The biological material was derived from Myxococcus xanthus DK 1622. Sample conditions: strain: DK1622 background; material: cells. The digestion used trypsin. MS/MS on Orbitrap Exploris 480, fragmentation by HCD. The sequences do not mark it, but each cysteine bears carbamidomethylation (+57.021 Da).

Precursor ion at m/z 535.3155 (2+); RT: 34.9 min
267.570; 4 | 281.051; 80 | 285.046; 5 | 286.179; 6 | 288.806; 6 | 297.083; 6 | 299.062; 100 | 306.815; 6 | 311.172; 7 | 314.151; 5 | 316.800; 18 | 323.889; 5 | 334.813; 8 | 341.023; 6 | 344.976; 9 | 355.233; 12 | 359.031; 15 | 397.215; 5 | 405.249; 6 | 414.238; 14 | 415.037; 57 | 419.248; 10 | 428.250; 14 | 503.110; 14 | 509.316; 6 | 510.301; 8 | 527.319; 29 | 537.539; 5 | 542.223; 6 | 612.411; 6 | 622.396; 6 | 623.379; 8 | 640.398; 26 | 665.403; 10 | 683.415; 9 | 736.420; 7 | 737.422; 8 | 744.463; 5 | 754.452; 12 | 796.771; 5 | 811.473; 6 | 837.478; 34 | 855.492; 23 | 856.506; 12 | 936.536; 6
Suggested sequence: TALQLLNTVP
Conf.: 99%
Modified residues: none
Elemental formula: C48H84N12O15
Precursor error: -1.4 ppm
Intensity explained: 34%
Backbone bonds with an ion: 6 of 9
Measured neutral mass: 1068.616 Da
Termini: one end was not made by the enzyme
What each peak is: 286.179 b3, 414.238 b4, 527.319 b5, 640.398 b6, 754.452 b7, 855.492 b8, 397.215 b4-NH3, 509.316 b5-H2O, 510.301 b5-NH3, 622.396 b6-H2O, 623.379 b6-NH3, 737.422 b7-NH3, 837.478 b8-H2O, 936.536 b9-H2O, 612.411 a6, 355.233 int(LQL), 428.250 int(LNTV)